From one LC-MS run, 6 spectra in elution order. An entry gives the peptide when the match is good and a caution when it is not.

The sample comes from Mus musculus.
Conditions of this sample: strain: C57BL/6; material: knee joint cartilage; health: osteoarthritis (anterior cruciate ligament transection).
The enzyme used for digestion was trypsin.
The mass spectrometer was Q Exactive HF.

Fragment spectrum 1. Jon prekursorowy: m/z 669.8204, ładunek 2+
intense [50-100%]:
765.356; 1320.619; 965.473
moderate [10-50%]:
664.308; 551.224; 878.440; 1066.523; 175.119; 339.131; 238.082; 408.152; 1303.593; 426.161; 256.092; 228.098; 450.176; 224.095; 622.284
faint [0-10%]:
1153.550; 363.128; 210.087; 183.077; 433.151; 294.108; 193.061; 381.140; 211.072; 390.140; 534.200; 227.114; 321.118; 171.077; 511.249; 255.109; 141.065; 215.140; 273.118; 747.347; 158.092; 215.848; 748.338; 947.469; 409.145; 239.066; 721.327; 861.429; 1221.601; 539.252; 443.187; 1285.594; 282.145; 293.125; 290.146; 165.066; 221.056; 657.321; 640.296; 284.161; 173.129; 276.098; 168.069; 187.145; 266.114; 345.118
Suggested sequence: (cam)-QSTSLTLTC(cam)DR (0.90)
Peak labels: 158.092 = a1; 175.119 = y1; 187.145 = int LT-CO; 215.140 = int LT; 255.109 = b2-H2O; 256.092 = b2-NH3; 273.118 = b2; 290.146 = y2; 433.151 = y3-NH3; 443.187 = b4-H2O; 450.176 = y3; 534.200 = y4-NH3; 551.224 = y4; 657.321 = b6-H2O; 664.308 = y5; 747.347 = y6-H2O; 765.356 = y6; 878.440 = y7; 947.469 = y8-H2O; 965.473 = y8; 1066.523 = y9; 1153.550 = y10

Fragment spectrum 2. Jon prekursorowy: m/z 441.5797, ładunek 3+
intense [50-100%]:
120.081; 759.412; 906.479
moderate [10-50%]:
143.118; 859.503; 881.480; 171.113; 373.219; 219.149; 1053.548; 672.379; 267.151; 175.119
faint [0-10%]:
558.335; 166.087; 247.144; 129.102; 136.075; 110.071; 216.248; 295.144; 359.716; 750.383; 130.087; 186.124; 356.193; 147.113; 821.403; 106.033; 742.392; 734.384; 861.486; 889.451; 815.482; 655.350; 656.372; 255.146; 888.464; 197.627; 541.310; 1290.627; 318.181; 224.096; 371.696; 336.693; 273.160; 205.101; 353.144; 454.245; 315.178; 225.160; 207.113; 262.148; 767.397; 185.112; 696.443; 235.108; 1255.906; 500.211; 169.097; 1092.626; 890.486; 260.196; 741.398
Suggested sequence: VAVFFSNK(cam)PTR (0.90)
Peak labels: 120.081 = imm F; 143.118 = a2; 171.113 = b2; 175.119 = y1; 207.113 = int FS-CO; 219.149 = int VF-CO; 235.108 = int FS; 247.144 = int VF; 267.151 = int FF-CO; 295.144 = int FF; 318.181 = int AVF; 336.693 = y5 2+; 356.193 = y3-NH3; 371.696 = y6-NH3 2+; 373.219 = y3; 541.310 = y4-NH3; 558.335 = y4; 655.350 = y5-NH3; 672.379 = y5; 741.398 = y6-H2O; 742.392 = y6-NH3; 759.412 = y6; 888.464 = y7-H2O; 889.451 = y7-NH3; 906.479 = y7; 1053.548 = y8

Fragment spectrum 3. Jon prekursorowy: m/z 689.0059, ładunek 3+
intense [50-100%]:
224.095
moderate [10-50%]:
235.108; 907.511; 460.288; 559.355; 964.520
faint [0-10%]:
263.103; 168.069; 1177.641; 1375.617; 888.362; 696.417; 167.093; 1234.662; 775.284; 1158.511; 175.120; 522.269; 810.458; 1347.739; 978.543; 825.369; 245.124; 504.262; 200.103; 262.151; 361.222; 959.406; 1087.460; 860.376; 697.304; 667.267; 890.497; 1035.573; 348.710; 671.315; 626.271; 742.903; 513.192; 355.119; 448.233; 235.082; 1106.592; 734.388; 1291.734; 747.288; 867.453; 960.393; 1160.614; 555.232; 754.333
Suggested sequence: DFASC(cam)H(cam)LAQAPNHVVVSR (0.70)
Peak labels: 175.120 = y1; 200.103 = int AQ; 235.108 = a2; 245.124 = y2-NH3; 262.151 = y2; 263.103 = b2; 348.710 = y6 2+; 355.119 = int C(cam)H(cam); 361.222 = y3; 448.233 = int PNHV; 460.288 = y4; 555.232 = int SC(cam)H(cam)L; 559.355 = y5; 696.417 = y6; 734.388 = y13-NH3 2+; 742.903 = y13 2+; 747.288 = a6; 775.284 = b6; 810.458 = y7; 860.376 = a7; 888.362 = b7; 890.497 = y8-NH3; 907.511 = y8; 959.406 = b8; 978.543 = y9; 1087.460 = b9; 1106.592 = y10; 1158.511 = b10; 1160.614 = y11-NH3; 1177.641 = y11

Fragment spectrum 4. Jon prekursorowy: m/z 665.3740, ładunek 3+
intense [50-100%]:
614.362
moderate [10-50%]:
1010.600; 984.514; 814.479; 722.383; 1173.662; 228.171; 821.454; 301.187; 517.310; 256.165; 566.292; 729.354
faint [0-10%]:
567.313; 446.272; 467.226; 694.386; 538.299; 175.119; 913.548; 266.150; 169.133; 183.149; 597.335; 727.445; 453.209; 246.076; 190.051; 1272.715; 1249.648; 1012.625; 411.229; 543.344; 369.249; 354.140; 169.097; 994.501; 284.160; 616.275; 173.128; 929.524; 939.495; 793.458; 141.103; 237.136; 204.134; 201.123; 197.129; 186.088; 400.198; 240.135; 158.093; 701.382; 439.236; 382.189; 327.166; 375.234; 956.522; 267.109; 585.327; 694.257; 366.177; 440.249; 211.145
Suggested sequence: (cam)-VVLSEHVYPVSLPAASLR (0.70)
Peak labels: 141.103 = int PA-CO; 158.093 = y1-NH3; 169.097 = int PA; 169.133 = int PV-CO; 173.128 = int LS-CO; 175.119 = y1; 183.149 = int LP-CO; 197.129 = int PV; 201.123 = int LS; 211.145 = int LP; 228.171 = a2; 237.136 = int HV; 240.135 = int PAA; 256.165 = b2; 266.150 = int PVS-H2O; 267.109 = int EH; 284.160 = int PVS; 327.166 = int PAAS; 354.140 = int SEH; 366.177 = int EHV; 369.249 = b3; 375.234 = y3; 400.198 = int HVY; 411.229 = b7 2+; 440.249 = int PAASL; 446.272 = y4; 453.209 = int SEHV; 467.226 = int LSEH; 517.310 = y5; 567.313 = b5-H2O; 585.327 = b5; 597.335 = y6-NH3; 614.362 = y6; 694.386 = a6; 722.383 = b6; 727.445 = y7; 793.458 = a7; 814.479 = y8; 821.454 = b7; 913.548 = y9; 956.522 = a8; 984.514 = b8; 1010.600 = y10; 1173.662 = y11; 1249.648 = b11-H2O

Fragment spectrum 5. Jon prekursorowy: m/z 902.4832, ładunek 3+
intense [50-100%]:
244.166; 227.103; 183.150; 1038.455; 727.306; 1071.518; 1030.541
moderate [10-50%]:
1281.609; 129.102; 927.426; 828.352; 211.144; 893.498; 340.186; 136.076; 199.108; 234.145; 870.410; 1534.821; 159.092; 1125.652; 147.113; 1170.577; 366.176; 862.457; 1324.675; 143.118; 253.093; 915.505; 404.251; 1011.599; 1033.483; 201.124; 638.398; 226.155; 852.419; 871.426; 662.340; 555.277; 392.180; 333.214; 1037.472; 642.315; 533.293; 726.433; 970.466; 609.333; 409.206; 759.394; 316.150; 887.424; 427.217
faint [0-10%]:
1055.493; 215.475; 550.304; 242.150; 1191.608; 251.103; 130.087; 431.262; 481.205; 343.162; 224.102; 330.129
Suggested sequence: IPIGTLRPYLNWN(-nh3)GPPASLEEAVSK (0.35); alternatively IPIGTLRPYLN(-nh3)WNGPPASLEEAVSK (0.35)
Peak labels for the first candidate: 129.102 = y1-H2O; 130.087 = y1-NH3; 136.076 = imm Y; 147.113 = y1; 159.092 = imm W; 183.150 = a2; 211.144 = b2; 234.145 = y2; 330.129 = int EEA; 333.214 = y3; 404.251 = y4; 533.293 = y5; 638.398 = int PIGTLR; 662.340 = y6; 862.457 = y8; 1011.599 = b9; 1030.541 = y10; 1191.608 = y22 2+

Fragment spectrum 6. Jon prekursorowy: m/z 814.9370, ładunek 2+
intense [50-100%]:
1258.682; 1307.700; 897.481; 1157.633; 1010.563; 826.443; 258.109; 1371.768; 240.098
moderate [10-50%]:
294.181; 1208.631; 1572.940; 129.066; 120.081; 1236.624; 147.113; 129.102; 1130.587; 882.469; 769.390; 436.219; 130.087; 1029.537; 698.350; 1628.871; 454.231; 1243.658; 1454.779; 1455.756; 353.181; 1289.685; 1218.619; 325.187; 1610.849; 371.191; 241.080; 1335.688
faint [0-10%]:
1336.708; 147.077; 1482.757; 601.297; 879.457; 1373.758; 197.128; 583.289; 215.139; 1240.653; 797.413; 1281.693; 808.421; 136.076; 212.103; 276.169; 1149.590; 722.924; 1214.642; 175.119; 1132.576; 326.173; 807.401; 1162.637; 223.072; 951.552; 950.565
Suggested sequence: unassigned